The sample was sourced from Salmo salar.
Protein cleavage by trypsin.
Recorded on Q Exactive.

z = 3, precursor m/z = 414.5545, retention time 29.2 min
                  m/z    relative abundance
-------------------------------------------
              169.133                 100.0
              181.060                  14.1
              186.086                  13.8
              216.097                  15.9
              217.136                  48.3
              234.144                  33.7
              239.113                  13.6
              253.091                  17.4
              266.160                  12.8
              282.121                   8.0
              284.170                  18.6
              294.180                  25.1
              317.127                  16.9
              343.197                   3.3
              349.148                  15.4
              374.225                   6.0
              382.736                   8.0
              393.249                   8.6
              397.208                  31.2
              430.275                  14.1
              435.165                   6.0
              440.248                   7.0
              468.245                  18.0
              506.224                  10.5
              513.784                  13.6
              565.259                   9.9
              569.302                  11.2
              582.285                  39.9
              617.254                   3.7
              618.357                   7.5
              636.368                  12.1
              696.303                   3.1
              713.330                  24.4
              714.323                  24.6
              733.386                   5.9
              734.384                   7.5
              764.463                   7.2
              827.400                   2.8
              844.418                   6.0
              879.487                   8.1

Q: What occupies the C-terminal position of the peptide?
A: K, that is, lysine.

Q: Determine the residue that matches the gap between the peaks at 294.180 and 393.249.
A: Subtraction gives 99.069, which matches the residue mass of valine (V) (99.068).

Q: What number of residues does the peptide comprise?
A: A total of 10 residues.

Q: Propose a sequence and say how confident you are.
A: SQFDKDKVFK
Posterior probability: 0.99
Other possibilities: -

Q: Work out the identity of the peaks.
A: y2 at 294.180; y3 at 393.249; y5 at 636.368; y6 at 764.463; y6^2+ at 382.736; y7 at 879.487; y7^2+ at 440.248; y8^2+ at 513.784; b2 at 216.097; y5-H2O at 618.357; y6-NH3^2+ at 374.225; y9-NH3^2+ at 569.302
Likely co-fragmented peptide: LMNAYSK, 2+, precursor 413.71. Ions: y2 at 234.144; y3 at 397.208; y4 at 468.245; y5 at 582.285; y6 at 713.330